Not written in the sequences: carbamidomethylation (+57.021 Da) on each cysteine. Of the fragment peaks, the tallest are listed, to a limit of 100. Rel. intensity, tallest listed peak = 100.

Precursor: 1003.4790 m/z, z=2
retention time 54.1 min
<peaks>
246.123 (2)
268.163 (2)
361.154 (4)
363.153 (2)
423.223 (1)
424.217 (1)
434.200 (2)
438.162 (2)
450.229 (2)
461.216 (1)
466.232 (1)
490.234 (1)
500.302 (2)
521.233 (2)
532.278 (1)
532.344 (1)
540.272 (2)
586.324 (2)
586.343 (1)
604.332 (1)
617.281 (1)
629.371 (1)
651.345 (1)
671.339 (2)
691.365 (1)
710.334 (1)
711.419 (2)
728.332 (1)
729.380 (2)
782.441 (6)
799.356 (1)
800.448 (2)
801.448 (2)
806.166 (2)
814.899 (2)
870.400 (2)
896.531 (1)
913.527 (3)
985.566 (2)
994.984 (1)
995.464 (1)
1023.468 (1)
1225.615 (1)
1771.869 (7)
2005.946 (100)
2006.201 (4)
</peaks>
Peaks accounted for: 423.223 -> y3 +FEK, 1023.468 -> y8, 1771.869 -> y16, 728.332 -> b7, 799.356 -> b8 +A, 870.400 -> b9 +A, 1225.615 -> b12 +IKN, 361.154 -> b4-H2O, 994.984 -> precursor-NH3(2+), 2005.946 -> precursor
Ranking:
1. SFSGVYSAAIKNDENFEK	strong, 90%
Molecular formula: C89H132N22O31 | Precursor error: +0.3 ppm | Explained intensity: 65% | Backbone bonds with an ion: 7 of 17 | Measured neutral mass: 2004.943 Da | Order not shown by the fragments: S1-F2, S3-S7, K11-N12, D13-N15, F16-K18

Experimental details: The sample comes from Flavobacterium johnsoniae. Outer membrane or OMV proteins digested by FASP with trypsin; nanoLC (C18 Aurora 25 cm, 60 min gradient) on timsTOF Pro with DDA-PASEF. Experimental condition: medium: CYE medium. The digesting enzyme was trypsin. Instrument of acquisition: timsTOF Pro.